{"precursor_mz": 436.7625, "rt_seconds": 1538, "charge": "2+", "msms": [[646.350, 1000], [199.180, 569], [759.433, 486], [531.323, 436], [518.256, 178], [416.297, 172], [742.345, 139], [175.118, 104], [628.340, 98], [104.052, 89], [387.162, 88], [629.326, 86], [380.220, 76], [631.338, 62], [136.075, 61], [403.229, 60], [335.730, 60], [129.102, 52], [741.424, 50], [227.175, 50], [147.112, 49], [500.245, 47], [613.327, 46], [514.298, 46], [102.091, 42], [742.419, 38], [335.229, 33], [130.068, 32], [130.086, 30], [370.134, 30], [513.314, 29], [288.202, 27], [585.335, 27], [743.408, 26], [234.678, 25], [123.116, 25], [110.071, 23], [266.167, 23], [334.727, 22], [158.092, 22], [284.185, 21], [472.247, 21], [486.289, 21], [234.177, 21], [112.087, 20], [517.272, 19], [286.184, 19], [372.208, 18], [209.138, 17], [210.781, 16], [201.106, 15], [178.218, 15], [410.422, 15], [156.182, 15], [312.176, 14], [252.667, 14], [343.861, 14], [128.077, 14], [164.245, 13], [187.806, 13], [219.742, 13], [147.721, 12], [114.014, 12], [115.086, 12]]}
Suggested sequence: LLDDRLK - very high, 99%
Modified residues: none | Chemical formula: C38H69N11O12 | Monoisotopic mass: 871.5127 Da | Precursor error: -2.6 ppm | Intensity explained: 70% | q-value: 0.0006 | Neutral mass: 871.510 Da
Ion assignments: 147.112 y1; 416.297 y3; 531.323 y4; 266.167 y4 2+; 646.350 y5; 759.433 y6; 380.220 y6 2+; 227.175 b2; 613.327 b5; 129.102 y1-H2O; 130.086 y1-NH3; 513.314 y4-H2O; 514.298 y4-NH3; 628.340 y5-H2O; 629.326 y5-NH3; 741.424 y6-H2O; 199.180 a2; 585.335 a5; 387.162 internal DDR; 500.245 internal LDDR; 112.087 R-NH3 immonium

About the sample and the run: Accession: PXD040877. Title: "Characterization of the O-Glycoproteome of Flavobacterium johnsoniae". Material from Flavobacterium johnsoniae UW101 was analysed. Conditions of this sample: strain: UW101; extract: SDS-PAGE gel bands, trypsin digest. Digestion was done with trypsin. Instrument used: Orbitrap Fusion Lumos.